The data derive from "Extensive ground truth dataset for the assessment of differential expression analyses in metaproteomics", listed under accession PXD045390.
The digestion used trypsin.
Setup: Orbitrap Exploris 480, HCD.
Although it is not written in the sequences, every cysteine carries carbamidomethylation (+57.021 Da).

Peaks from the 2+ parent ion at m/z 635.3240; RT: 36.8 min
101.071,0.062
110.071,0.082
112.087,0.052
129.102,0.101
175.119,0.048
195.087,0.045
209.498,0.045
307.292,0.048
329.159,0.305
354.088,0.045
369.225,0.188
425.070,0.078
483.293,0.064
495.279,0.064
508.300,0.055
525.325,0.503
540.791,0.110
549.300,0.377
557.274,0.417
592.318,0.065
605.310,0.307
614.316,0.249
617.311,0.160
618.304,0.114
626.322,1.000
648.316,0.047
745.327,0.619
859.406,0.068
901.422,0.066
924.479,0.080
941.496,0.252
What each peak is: 112.087 -> imm(R-NH3), 175.119 -> y1, 329.159 -> b3, 369.225 -> y3, 508.300 -> y4-NH3, 525.325 -> y4, 540.791 -> y9-NH3^2+, 549.300 -> y9^2+, 626.322 -> prec-H2O^2+, 745.327 -> b7, 901.422 -> b8, 941.496 -> y8
Sequence: GDRPFGDRPPR
Probability correct: 0.99
Mods: none
Elemental formula: C54H84N20O16
Monoisotopic mass: 1268.6374 Da
Matched intensity: 63%
Backbone bonds with an ion: 5 of 10
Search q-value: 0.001
Measured neutral mass: 1268.633 Da
Order not shown by the fragments: G1-D2, P4-D7